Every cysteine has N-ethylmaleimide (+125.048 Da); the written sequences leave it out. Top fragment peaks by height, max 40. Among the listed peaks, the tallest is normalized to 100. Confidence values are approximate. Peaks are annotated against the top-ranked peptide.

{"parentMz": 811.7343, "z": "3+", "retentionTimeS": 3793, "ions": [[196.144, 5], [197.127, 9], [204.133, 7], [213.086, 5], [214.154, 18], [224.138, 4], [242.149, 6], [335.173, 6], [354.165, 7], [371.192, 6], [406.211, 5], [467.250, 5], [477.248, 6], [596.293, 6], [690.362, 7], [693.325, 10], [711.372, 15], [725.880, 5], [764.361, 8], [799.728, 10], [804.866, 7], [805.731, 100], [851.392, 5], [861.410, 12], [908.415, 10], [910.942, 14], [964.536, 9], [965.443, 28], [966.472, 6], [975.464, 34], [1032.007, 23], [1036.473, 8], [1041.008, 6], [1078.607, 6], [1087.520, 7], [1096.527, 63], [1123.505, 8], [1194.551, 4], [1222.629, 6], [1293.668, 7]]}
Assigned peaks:
- y2 +GK, 204.133
- y3 +M, 335.173
- y4 +A, 406.211
- y5 +A, 477.248
- y7 +SE, 693.325
- y8 +A, 764.361
- y9 +S, 851.392
- y10 +G, 908.415
- y11 +G, 965.443
- y12 +A, 1036.473
- y13 +S, 1123.505
- y14 +A, 1194.551
- y17 2+ +REE, 804.866
- y18 2+ +L, 861.410
- y19 2+ +V, 910.942
- y20 2+ +E, 975.464
- y21 2+ +I, 1032.007
- y22 2+ +E, 1096.527
- b2 +QI, 242.149
- b3 +E, 371.192
- y22-H2O 2+, 1087.520
- b2-H2O, 224.138
- b3-NH3, 354.165
- b4-NH3, 467.250
- b5-NH3, 596.293
- b8-NH3, 964.536
- b10-NH3, 1222.629
- b11-NH3, 1293.668
- b12-H2O 2+, 690.362
- b13-H2O 2+, 725.880
- b21-H2O 2+, 1041.008
- a2, 214.154
- precursor-H2O 3+, 805.731
Interpretation: QIEIEVLREEASAGGSASEAAMGK [confident, 99%]
Mods: none
Calculated mass: 2432.1853 Da
Mass error: -1.7 ppm
Cleavages seen: 18 of 23
Order not shown by the fragments: Q1-I2, R8-E10, S18-E19, G23-K24

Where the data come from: Species in the dataset: Yarrowia lipolytica and Rhodotorula toruloides. The sample: strain: IFO0880; material: cells; method: label-free data-dependent acquisition, Orbitrap Fusion Lumos. Proteins were cut into peptides with trypsin. Fragmentation | HCD.